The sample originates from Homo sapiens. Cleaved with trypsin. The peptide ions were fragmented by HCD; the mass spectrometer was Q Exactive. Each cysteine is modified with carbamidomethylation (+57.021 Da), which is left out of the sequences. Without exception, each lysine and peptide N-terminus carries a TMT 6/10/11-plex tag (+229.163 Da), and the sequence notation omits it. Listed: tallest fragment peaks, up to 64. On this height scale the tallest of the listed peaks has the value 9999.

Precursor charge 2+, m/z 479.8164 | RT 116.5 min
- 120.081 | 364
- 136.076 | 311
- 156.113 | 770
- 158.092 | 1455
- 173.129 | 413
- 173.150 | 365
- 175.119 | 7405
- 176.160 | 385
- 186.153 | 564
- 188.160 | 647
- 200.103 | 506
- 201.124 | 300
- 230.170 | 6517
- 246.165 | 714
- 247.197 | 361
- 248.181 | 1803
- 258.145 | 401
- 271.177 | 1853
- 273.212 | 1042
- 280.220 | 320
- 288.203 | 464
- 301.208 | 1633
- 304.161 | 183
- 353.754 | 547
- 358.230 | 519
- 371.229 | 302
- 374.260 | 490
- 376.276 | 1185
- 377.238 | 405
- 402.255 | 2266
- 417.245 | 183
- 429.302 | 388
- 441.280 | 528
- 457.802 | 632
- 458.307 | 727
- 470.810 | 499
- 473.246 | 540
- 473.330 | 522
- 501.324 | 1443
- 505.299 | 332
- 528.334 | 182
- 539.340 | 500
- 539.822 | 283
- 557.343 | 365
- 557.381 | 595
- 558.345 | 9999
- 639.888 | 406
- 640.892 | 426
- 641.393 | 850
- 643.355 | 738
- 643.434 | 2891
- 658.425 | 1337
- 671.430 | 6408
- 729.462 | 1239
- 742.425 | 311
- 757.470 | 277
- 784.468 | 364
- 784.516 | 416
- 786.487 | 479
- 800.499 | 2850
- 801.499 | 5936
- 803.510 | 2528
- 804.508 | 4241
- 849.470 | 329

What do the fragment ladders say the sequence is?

The precursor, m/z 479.8164 with charge state 2+, has neutral mass 957.618 Da.

Series: y; read from: C-terminus; start: water plus a proton (19.018):
y1 175.119: +156.101 = R
y2 288.203: +113.084 = L/I
y4 458.307: +170.104 = a mass that would fit A + V, or G + L/I
y5 557.381: +99.074 = V
y6 658.425: +101.044 = T
Last y ion to MH+: 300.20 = A with the terminal +229.16

b series, N-terminal end first, starting from the mass of a proton (1.007):
b1 301.208: +300.201 = A with the terminal +229.16
b2 402.255: +101.047 = T
b3 501.324: +99.069 = V
b4 558.345: +57.021 = G
b5 671.430: +113.085 = L/I
b6 784.516: +113.086 = L/I
Last b ion to whole peptide (MH+, less water): 156.10 = R

ATVGLIR, calculated mass 957.617 Da, is the peptide that was matched. Caveat: nothing in these steps tells L from I.

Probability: 99%
Matched peaks: 158.092 [y1-NH3+], 173.129 [internal-TV-CO], 175.119 [y1+], 201.124 [internal-TV], 230.170 [intact tag], 258.145 [internal-TVG], 271.177 [y2-NH3+], 273.212 [a1+], 288.203 [y2+], 301.208 [b1+], 371.229 [internal-TVGL], 374.260 [a2+], 402.255 [b2+], 441.280 [y4-NH3+], 458.307 [y4+], 470.810 [parent-H2O++], 473.330 [a3+], 501.324 [b3+], 557.381 [y5+], 558.345 [b4+], 641.393 [y6-NH3+], 643.434 [a5+], 658.425 [y6+], 671.430 [b5+], 784.516 [b6+]